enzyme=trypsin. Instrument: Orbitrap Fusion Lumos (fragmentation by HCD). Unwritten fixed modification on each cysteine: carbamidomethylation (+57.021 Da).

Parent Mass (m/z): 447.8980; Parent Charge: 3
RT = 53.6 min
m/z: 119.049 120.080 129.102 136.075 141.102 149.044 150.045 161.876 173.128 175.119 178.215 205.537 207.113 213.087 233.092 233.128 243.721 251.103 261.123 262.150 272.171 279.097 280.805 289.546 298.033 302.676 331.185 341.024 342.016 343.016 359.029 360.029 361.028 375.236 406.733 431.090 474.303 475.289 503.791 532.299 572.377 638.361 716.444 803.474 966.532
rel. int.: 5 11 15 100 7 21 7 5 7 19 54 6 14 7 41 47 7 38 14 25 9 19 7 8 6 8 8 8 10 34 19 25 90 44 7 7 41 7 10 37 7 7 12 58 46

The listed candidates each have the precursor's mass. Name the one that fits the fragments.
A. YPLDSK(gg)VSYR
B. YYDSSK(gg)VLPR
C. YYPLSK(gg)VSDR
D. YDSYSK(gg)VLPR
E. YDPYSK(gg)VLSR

E
Compare the matched b and y ions: 2 for A, 2 for B, 1 for C, 4 for D and 9 for E.

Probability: 99%
Annotated peaks:
136.075 imm. Y
175.119 y1
213.087 int. DP
233.128 int. PY-CO
251.103 a2
261.123 int. PY
262.150 y2
279.097 b2
375.236 y3
474.303 y4
532.299 y8^2+
716.444 y5
803.474 y6
966.532 y7